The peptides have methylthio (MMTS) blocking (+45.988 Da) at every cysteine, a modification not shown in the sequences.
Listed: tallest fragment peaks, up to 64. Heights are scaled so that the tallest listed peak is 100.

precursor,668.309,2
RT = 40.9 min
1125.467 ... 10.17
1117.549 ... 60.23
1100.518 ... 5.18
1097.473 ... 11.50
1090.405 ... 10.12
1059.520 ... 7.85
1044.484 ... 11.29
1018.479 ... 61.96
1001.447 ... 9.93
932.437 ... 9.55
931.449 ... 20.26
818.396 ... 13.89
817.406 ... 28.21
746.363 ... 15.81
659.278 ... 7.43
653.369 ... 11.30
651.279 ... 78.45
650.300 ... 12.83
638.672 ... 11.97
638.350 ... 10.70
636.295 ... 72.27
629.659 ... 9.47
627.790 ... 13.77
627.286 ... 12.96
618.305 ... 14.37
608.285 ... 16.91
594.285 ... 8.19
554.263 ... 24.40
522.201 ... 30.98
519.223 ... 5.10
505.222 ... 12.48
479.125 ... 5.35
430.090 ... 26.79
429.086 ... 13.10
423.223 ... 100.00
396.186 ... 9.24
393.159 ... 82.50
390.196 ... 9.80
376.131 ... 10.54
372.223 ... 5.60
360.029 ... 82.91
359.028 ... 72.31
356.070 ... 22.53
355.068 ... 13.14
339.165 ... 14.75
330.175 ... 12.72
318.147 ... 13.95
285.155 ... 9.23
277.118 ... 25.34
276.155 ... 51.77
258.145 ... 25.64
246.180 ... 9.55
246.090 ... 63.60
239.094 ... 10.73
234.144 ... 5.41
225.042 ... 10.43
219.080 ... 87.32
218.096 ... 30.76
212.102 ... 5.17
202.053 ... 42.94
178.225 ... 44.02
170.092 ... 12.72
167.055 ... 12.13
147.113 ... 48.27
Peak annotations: 147.11 -> y1; 219.08 -> b2; 258.15 -> y2-H2O; 276.16 -> y2; 318.15 -> b3; 390.20 -> y3; 505.22 -> y4; 519.22 -> b5; 618.31 -> y5; 746.36 -> y6; 817.41 -> y7; 931.45 -> y8; 1001.45 -> y9-NH3; 1018.48 -> y9; 1100.52 -> y10-NH3; 1117.55 -> y10
Peptide call: AM[Oxidation]VSNAQLDNEK (0.90)
PTMs: oxidation on M2 | Elemental formula: C53H90N16O22S | Calculated mass: 1334.6136 Da | Backbone bonds with an ion: 10 of 11 | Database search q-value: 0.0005 | Observed mass: 1334.603 Da | Order not fixed by the main ion series: A1-M2

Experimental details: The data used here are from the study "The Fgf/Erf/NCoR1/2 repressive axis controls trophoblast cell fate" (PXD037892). Taxonomy: Mus musculus. enzyme=trypsin. Peptide fragmentation: HCD.